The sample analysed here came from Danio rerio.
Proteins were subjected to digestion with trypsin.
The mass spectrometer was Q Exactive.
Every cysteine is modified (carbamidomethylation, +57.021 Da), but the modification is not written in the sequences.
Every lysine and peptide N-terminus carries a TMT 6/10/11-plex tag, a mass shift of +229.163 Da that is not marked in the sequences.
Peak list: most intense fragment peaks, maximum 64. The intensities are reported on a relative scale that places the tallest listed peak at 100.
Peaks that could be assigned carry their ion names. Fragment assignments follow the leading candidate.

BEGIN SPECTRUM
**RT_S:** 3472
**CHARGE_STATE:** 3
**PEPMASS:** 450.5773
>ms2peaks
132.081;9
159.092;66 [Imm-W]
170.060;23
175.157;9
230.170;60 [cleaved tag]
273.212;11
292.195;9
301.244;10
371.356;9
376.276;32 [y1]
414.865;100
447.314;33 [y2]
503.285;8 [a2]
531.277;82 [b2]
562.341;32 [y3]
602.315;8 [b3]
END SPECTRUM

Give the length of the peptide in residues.
7 residues.

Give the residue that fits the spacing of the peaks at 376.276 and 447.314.
Gap 71.038: alanine (A), residue mass 71.037.

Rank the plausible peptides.
- WDAWDAK (99%)

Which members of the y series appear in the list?
y1, y2 and y3.

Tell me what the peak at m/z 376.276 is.
What appears at m/z 376.276 is y1, namely the last residue (K), charge 1+.

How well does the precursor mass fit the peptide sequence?
The error is -6.0 ppm relative to the theoretical m/z of 450.5800.

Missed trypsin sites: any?
It has none.